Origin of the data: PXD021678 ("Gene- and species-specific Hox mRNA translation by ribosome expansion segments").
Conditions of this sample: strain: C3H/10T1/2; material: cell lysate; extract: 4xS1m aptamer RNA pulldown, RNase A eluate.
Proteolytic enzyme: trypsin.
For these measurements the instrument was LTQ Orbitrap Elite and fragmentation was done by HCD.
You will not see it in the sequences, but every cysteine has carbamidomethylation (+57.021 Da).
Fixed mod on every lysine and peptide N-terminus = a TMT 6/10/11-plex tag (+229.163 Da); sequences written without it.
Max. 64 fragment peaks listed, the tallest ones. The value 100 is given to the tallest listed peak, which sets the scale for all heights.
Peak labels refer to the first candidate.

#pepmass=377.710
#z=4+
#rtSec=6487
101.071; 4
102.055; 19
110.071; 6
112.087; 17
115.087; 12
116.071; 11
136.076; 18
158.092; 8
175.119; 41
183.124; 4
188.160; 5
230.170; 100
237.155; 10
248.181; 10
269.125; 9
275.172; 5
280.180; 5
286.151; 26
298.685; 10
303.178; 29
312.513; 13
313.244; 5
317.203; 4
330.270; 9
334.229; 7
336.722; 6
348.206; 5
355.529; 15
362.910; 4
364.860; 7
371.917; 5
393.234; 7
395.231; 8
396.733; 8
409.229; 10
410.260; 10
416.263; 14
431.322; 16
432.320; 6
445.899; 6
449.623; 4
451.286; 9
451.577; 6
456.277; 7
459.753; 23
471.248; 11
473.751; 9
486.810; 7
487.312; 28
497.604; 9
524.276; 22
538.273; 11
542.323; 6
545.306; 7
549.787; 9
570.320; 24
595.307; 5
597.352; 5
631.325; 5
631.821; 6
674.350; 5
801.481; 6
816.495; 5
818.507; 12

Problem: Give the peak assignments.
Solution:
175.119 y1 +R
303.178 y2 +Q
416.263 y3 +L
545.306 y4 +E
674.350 y5 +E
393.234 b1 +Y
275.172 b2++ +R
364.860 b6+++
158.092 y1-NH3
286.151 y2-NH3
471.248 y7-H2O++
549.787 y8-NH3++
409.229 b4-NH3++
473.751 b5-NH3++
538.273 b6-NH3++
101.071 Q immonium
102.055 E immonium
112.087 R-NH3 immonium
136.076 Y immonium
230.170 cleaved tag

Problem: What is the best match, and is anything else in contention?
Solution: YREREELQR (prob. 99%)

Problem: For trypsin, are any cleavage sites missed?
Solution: Uncut after R2 and R4; total 2.

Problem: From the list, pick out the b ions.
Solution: b1, b2 and b6.